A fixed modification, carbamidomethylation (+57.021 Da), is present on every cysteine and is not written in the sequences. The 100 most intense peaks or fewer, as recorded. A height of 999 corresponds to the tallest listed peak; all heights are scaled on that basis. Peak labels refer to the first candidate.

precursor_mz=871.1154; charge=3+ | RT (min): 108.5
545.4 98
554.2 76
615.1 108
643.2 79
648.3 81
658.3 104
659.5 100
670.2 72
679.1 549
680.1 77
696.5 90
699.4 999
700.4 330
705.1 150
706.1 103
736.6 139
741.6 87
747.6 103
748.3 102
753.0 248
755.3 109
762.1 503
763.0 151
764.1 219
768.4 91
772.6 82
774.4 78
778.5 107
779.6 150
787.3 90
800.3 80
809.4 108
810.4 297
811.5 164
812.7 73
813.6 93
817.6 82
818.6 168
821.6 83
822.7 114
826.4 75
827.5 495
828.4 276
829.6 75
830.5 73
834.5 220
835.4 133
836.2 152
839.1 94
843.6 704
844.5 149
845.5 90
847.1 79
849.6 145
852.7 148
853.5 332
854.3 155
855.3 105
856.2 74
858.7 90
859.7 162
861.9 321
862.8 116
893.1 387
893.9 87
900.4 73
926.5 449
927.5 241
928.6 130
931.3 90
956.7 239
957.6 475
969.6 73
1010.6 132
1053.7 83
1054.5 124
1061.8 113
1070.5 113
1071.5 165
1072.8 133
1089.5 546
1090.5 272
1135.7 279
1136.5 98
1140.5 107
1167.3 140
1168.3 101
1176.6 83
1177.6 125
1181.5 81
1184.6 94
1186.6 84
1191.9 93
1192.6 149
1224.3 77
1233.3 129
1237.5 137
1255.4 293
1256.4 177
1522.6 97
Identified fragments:
679.1 → y12(2+)
699.4 → y6
700.4 → y6+i
736.6 → y13(2+)
755.3 → b6
762.1 → b13(2+)
809.4 → y7-18
810.4 → y7-17
811.5 → y7-17+i
827.5 → y7
828.4 → y7+i
843.6 → b14(2+)
893.1 → b15(2+)
926.5 → y8
927.5 → y8+i
1010.6 → y17(2+)
1071.5 → y9-18
1089.5 → y9
1090.5 → y9+i
1135.7 → y19(2+)
1140.5 → b9
1176.6 → b20(2+)
1184.6 → y10-18
1224.3 → b21-18(2+)
1237.5 → b10-18
1255.4 → b10
1256.4 → b10+i
1522.6 → b13
Rank 1: EVIYSYKQEDPGLYVQPNDILK
Conf.: 99%
Molecular formula: C120H183N27O38
Calculated monoisotopic mass: 2610.3217 Da
Precursor mass error: +1.0 ppm
Intensity explained: 48%
Bonds covered: 10 of 21
Observed mass: 2610.324 Da
Residues the ladder does not order: E1-I3, Y4-S5, K7-E9, P11-L13, P17-I20, L21-K22

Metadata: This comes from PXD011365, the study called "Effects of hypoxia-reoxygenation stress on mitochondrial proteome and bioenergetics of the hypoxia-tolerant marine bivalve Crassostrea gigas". The sample material stems from Magallana gigas. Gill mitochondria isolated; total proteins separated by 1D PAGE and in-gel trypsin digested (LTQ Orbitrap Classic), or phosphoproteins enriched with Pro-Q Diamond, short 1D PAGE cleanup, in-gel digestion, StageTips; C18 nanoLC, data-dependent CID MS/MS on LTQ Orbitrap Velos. Sample details: material: gill mitochondria; extract: phosphoprotein-enriched mitochondrial proteins. The peptides come from proteins digested with trypsin. Note that fragmentation was by CID. Fragment masses are of low resolution, good to about 0.5 m/z.